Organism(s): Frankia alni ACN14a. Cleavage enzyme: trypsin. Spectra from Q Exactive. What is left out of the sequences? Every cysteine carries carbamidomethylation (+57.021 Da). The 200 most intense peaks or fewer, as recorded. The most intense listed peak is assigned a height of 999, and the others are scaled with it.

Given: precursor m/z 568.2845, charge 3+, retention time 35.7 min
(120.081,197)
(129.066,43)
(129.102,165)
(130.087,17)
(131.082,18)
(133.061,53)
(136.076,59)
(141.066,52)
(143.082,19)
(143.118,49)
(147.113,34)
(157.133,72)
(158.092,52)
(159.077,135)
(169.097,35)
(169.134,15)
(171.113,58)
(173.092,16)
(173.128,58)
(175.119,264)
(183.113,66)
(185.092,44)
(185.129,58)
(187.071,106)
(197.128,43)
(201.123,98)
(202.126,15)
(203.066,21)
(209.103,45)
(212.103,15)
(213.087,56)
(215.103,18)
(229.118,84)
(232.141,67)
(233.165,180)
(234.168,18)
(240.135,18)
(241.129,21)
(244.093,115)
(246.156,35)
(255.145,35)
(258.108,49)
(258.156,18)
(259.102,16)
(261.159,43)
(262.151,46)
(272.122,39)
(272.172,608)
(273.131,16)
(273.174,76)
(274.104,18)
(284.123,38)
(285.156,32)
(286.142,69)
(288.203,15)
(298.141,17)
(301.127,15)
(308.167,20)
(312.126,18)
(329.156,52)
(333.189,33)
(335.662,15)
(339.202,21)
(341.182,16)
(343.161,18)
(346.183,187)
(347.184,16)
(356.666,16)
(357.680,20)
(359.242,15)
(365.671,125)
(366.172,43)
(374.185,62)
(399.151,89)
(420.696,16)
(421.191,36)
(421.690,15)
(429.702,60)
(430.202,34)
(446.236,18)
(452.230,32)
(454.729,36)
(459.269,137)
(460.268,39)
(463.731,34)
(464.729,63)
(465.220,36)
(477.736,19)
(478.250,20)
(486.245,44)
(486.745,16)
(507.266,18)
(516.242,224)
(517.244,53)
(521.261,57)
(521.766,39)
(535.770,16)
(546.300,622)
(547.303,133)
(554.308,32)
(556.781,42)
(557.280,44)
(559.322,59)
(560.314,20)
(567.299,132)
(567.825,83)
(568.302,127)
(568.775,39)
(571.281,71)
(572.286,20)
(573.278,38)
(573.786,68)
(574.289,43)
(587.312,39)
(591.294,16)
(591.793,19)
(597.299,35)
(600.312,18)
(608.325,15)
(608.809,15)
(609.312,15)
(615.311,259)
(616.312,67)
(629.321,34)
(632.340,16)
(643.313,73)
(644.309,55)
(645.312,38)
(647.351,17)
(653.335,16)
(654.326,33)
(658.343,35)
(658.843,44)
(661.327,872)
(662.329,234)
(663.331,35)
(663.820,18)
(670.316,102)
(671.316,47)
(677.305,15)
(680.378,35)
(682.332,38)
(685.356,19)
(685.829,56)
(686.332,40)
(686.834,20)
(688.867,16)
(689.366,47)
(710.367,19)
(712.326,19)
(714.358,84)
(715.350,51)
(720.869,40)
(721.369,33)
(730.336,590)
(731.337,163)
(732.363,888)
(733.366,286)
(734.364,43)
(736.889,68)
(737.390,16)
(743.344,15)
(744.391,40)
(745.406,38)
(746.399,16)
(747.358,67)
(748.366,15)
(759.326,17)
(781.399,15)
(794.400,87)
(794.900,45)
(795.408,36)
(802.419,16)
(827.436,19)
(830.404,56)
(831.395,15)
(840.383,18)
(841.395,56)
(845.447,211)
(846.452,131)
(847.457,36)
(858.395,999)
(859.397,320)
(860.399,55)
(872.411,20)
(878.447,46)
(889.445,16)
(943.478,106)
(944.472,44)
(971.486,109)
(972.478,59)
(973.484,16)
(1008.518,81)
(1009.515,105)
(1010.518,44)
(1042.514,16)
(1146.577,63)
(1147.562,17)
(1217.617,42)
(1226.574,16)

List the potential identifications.
TREEVDQLADSLNGR
Confidence: 0.99

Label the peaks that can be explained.
b(7): 858.395
y(7): 732.363
y(6): 661.327
y(5): 546.300
b(6): 730.336
b(7) iso1: 859.397
y(7) iso1: 733.366
y(1): 175.119
b(5): 615.311
y(6) iso1: 662.329
b(4): 516.242
y(8): 845.447
y(3): 346.183
b(6) iso1: 731.337
y(4): 459.269
int AD-CO: 159.077
y(5) iso1: 547.303
y(8) iso1: 846.452
b(6)++: 365.671
int DQ: 244.093
b(8): 971.486
int AD: 187.071
int SL: 201.123
int EV: 229.118
y(7)-H2O: 714.358
y(6)-H2O: 643.313
int LA-CO: 157.133
b(5) iso1: 616.312
y(2): 232.141
int SL-H2O: 183.113
b(7)++: 429.702
int LA: 185.129
int SL-CO: 173.128
a(7): 830.404
b(7) iso2: 860.399
b(4) iso1: 517.244
y(1)-NH3: 158.092
y(3)-NH3: 329.156
b(8)++: 486.245
b(6)++ iso1: 366.172
y(7) iso2: 734.364
y(4) iso1: 460.268
a(5): 587.312
b(7)-NH3++: 421.191
y(8) iso2: 847.457
b(5)-H2O: 597.299
y(6) iso2: 663.331
b(7)++ iso1: 430.202
int LNG: 285.156
int DS: 203.066
b(2)-NH3: 241.129
y(7)-H2O++: 357.680
y(9)-H2O++: 478.250
b(6)-H2O: 712.326
y(8)-H2O: 827.436
int VD: 215.103
b(2): 258.156
int VDQ: 343.161
b(7)-H2O: 840.383
int ADS: 274.104
b(8)++ iso1: 486.745
b(7)-H2O++: 420.696
b(9): 1042.514
y(10)-H2O++: 535.770
y(3) iso1: 347.184
b(6)-H2O++: 356.666
b(11)-H2O: 1226.574
int SL iso1: 202.126
b(7)-NH3++ iso1: 421.690

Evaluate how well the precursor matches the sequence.
Taking 568.2833 as the calculated m/z, the error equals +2.0 ppm.

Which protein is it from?
RNA helicase (deaD, Q0RTL3), residues 310 to 324.

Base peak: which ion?
Peak at m/z 858.395, assigned b(7): the first 7 residues (TREEVDQ), charge 1+.